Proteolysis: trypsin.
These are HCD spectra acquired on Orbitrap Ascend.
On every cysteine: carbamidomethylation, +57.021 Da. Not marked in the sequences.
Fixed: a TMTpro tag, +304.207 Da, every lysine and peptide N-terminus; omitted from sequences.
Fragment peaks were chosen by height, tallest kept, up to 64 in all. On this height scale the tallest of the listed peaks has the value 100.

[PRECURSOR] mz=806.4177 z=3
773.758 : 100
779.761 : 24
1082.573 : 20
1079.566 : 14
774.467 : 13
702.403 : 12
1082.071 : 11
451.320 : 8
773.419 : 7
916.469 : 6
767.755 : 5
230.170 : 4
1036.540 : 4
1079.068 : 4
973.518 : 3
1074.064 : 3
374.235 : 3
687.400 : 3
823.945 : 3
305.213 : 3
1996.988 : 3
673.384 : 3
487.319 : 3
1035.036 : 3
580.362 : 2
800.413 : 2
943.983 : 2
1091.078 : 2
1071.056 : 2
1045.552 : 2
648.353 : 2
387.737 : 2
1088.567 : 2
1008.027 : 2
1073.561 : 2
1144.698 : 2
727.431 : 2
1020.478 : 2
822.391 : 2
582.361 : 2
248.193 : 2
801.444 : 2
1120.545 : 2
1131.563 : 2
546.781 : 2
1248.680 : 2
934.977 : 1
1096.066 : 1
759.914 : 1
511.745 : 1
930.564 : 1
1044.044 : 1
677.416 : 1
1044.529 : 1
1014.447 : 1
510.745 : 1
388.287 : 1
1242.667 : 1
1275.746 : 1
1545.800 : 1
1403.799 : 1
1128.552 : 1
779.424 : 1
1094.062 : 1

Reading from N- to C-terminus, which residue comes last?
Lysine (K)

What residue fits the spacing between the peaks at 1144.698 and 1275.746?
The gap amounts to 131.048; the matching residue is methionine (M) at residue mass 131.040.

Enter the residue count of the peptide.
It contains 15 residues.

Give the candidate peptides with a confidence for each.
S[+79.9663]LGEQDQMTLRPPEK (prob. 99%)

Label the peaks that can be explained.
451.320 y(1), 580.362 y(2), 677.416 y(3), 774.467 y(4), 387.737 y(4)(2+), 930.564 y(5), 1144.698 y(7), 1275.746 y(8), 1403.799 y(9), 702.403 y(9)(2+), 759.914 y(10)(2+), 823.945 y(11)(2+), 973.518 y(14)(2+), 1014.447 b(6), 822.391 b(11)(2+), 487.319 b(2)-H3PO4, 673.384 b(4)-H3PO4, 801.444 b(5)-H3PO4, 916.469 b(6)-H3PO4, 1044.529 b(7)-H3PO4, 1545.800 b(11)-H3PO4, 934.977 b(14)-H3PO4(2+), 773.758 prec-H3PO4(3+), 800.413 prec-H2O(3+), 305.213 tag ion

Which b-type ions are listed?
b6 and b11.